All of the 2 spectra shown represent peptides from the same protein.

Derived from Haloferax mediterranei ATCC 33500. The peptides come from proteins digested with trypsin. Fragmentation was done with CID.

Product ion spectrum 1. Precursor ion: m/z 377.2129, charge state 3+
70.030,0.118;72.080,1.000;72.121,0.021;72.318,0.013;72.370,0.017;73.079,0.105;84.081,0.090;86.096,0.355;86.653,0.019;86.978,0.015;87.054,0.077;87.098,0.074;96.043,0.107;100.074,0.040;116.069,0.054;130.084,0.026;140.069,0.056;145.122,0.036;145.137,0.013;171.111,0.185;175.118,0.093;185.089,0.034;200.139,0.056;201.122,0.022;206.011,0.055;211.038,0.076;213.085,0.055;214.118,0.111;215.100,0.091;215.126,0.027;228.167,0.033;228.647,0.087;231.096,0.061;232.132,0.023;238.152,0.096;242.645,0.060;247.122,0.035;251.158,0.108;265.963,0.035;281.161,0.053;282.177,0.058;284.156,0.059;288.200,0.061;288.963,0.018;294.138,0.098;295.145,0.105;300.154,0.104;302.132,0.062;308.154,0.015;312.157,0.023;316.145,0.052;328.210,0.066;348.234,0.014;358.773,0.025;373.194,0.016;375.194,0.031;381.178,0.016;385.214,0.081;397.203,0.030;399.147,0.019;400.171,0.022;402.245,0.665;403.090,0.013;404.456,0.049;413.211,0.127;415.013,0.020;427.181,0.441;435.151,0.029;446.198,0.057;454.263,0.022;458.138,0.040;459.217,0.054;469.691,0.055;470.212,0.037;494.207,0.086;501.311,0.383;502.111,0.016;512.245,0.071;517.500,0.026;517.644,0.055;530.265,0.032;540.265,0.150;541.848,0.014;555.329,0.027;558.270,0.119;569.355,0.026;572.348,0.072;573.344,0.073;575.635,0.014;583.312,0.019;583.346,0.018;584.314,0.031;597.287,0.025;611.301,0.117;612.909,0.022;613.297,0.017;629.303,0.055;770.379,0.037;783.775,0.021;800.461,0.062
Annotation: y1 +R = 175.118, y2 +L = 288.200, y3 +N = 402.245, y4 +V = 501.311, y4(2+) = 251.158, y5 +A = 572.348, y7 +DL = 800.461, b2 +ET = 231.096, b5 +VDL = 558.270, b6 +A = 629.303, y3-17 = 385.214, y4-17(2+) = 242.645, y5-17 = 555.329, b2-18 = 213.085, b3-18 = 312.157, b4-18 = 427.181, b5-18 = 540.265, b6-18 = 611.301, internal-AV = 171.111, internal-TV = 201.122, internal-VN = 214.118, internal-VD = 215.100, internal-DLA = 300.154, immonium V = 72.080, immonium L/I = 86.096, immonium N = 87.054
Candidate peptides: {"ETVDLAVNLR": "high"}

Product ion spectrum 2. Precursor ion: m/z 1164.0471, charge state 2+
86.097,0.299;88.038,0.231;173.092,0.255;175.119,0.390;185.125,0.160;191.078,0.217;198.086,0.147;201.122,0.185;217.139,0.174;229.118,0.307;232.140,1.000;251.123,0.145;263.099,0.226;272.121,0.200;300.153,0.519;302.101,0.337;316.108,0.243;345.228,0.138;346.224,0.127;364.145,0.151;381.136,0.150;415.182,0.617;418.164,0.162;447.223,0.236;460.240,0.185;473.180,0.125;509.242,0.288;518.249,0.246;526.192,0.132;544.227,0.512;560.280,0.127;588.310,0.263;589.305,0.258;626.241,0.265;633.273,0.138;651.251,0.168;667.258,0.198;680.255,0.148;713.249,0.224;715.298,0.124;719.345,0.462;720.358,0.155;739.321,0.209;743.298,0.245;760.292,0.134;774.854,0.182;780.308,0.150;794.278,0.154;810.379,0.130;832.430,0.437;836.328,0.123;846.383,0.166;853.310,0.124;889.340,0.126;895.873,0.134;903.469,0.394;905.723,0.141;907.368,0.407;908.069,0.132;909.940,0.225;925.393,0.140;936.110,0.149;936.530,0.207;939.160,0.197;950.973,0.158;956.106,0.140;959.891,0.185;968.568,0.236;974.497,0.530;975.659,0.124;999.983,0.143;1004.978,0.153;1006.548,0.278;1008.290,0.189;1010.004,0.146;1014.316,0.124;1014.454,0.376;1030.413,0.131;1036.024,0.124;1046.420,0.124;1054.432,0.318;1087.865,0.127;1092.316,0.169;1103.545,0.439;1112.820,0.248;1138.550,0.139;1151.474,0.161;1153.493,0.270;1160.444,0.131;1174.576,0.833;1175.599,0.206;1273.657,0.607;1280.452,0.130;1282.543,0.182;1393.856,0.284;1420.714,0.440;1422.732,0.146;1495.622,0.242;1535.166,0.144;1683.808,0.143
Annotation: y1 +R = 175.119, y2 +G = 232.140, y3 +I = 345.228, y5 +QD = 588.310, y6 +M = 719.345, y7 +L = 832.430, y8 +A = 903.469, y9 +A = 974.497, y10 +E = 1103.545, y11 +A = 1174.576, y12 +V = 1273.657, y13 +F = 1420.714, y18(2+) = 1014.454, b2 +DL = 229.118, b3 +A = 300.153, b4 +D = 415.182, b5 +E = 544.227, b7 +TD = 760.292, b8 +F = 907.368, b9 +F = 1054.432, b10 +V = 1153.493, a1 = 88.038, a2 = 201.122, internal-DF = 263.099, internal-AEA = 272.121, internal-FVAE = 447.223, immonium L/I = 86.097
Candidate peptides: {"DLADETDFFVAEAALMQDIGR": "high"}

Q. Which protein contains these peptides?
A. Large ribosomal subunit protein uL1 (rpl1P, I3R885).

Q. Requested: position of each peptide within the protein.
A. ETVDLAVNLR (23-32), DLADETDFFVAEAALMQDIGR (96-116).

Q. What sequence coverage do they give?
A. 15% (31 of 212 residues).